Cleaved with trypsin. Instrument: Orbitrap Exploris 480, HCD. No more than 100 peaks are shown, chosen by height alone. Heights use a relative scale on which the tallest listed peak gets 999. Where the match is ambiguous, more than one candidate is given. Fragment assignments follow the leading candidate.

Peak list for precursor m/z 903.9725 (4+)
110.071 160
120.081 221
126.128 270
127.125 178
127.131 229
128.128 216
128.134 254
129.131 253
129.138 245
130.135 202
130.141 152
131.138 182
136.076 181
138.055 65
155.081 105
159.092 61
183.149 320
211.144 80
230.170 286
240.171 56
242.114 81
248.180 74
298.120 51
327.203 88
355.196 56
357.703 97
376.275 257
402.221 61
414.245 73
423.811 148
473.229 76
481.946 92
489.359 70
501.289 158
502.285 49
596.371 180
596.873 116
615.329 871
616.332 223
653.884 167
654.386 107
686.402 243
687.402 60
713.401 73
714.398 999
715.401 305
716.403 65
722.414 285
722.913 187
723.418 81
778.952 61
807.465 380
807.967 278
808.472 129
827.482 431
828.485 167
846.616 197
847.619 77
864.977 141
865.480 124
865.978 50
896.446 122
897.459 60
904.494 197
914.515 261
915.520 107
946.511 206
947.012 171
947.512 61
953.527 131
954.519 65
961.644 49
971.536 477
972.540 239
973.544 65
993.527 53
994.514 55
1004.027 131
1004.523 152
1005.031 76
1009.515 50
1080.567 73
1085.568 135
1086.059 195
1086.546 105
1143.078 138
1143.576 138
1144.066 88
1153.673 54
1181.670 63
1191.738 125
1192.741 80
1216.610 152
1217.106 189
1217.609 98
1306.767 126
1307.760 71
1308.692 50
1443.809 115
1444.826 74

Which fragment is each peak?
* 376.275 = y1 +K(+229.16)
* 489.359 = y2 +I
* 846.616 = y3 +K(+229.16)
* 423.811 = y3(2+)
* 961.644 = y4 +D
* 1191.738 = y6 +TE
* 596.371 = y6(2+)
* 1306.767 = y7 +D
* 653.884 = y7(2+)
* 1443.809 = y8 +H
* 722.414 = y8(2+)
* 481.946 = y8(3+)
* 778.952 = y9(2+) +L
* 807.465 = y10(2+) +G
* 864.977 = y11(2+) +D
* 946.511 = y12(2+) +Y
* 1004.027 = y13(2+) +D
* 1085.568 = y14(2+) +Y
* 1143.078 = y15(2+) +D
* 1216.610 = y16(2+) +F
* 402.221 = b2 +(+229.16)-N(+0.98)G
* 501.289 = b3 +V
* 615.329 = b4 +N
* 714.398 = b5 +V
* 827.482 = b6 +I
* 914.515 = b7 +S
* 971.536 = b8 +G
* 1181.670 = b10 +PI
* 713.401 = y8-18(2+)
* 953.527 = b8-18
* 686.402 = a5
* 1153.673 = a10
* 155.081 = int. GP
* 183.149 = int. PI-28
* 211.144 = int. PI
* 242.114 = int. SGP
* 327.203 = int. NVI
* 355.196 = int. ISGP
* 110.071 = Imm-H
* 120.081 = Imm-F
* 136.076 = Imm-Y
* 230.170 = cleaved tag
* 126.128 = reporter
* 127.125 = reporter
* 127.131 = reporter
* 128.128 = reporter
* 128.134 = reporter
* 129.131 = reporter
* 129.138 = reporter
* 130.135 = reporter
* 130.141 = reporter
* 131.138 = reporter
* 596.873 = y6(2+)+i
* 616.332 = b4+i
* 654.386 = y7(2+)+i
* 687.402 = a5+i
* 715.401 = b5+i
* 716.403 = b5+2i
* 722.913 = y8(2+)+i
* 723.418 = y8(2+)+2i
* 807.967 = y10(2+)+i
* 808.472 = y10(2+)+2i
* 828.485 = b6+i
* 847.619 = y3+i
* 865.480 = y11(2+)+i
* 865.978 = y11(2+)+2i
* 915.520 = b7+i
* 947.012 = y12(2+)+i
* 947.512 = y12(2+)+2i
* 972.540 = b8+i
* 973.544 = b8+2i
* 1004.523 = y13(2+)+i
* 1005.031 = y13(2+)+2i
* 1143.576 = y15(2+)+i
* 1192.741 = y6+i
* 1217.106 = y16(2+)+i
* 1217.609 = y16(2+)+2i
* 1307.760 = y7+i

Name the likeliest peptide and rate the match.
(+229.16)-N(+0.98)GVNVISGPIFDYDYDGLHDTEDK(+229.16)IK(+229.16)
Probability: 99%
Lower-ranked matches: -